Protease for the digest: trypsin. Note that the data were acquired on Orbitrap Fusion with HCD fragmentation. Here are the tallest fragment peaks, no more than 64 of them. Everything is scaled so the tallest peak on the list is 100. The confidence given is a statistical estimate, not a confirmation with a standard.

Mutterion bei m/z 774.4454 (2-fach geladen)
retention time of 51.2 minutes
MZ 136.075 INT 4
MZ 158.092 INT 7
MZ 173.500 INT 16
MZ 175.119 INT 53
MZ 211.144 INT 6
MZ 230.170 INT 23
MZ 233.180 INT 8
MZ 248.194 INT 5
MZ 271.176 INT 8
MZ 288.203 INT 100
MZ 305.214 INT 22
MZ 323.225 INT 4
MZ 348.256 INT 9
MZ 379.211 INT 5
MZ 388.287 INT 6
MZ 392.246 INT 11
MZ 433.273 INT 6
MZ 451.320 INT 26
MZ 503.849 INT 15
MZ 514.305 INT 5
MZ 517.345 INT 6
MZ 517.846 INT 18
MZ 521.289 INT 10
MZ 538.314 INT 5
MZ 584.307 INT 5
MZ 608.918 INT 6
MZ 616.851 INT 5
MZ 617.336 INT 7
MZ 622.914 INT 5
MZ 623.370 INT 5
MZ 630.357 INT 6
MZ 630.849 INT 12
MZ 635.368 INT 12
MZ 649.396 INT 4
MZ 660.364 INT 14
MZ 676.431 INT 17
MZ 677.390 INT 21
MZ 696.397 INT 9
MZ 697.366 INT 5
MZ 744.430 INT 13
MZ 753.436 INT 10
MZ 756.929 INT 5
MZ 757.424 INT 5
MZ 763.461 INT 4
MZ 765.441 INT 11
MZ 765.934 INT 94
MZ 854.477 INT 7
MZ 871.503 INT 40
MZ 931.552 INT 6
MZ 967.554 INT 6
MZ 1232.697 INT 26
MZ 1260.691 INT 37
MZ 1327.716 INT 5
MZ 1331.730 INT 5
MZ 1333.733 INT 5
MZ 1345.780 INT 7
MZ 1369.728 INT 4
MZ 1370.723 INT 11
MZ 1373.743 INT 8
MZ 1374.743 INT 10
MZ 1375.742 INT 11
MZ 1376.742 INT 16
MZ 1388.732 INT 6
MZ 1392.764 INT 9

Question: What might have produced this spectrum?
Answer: (tmtpro)-SERPPIFEIR (confidence 0.99)

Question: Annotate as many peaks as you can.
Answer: 158.09 y1-NH3, 175.12 y1, 211.14 internal-PI, 271.18 y2-NH3, 288.20 y2, 305.21 tag ion, 392.25 b1, 514.31 y8(2+), 521.29 b2, 584.31 internal-PPIFE, 630.85 b8(2+), 649.40 a3, 660.36 b3-NH3, 677.39 b3, 765.44 precursor-H2O(2+), 765.93 precursor-NH3(2+), 854.48 b5-NH3, 871.50 b5, 967.55 b6-NH3, 1232.70 a8, 1260.69 b8

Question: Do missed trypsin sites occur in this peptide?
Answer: No missed sites.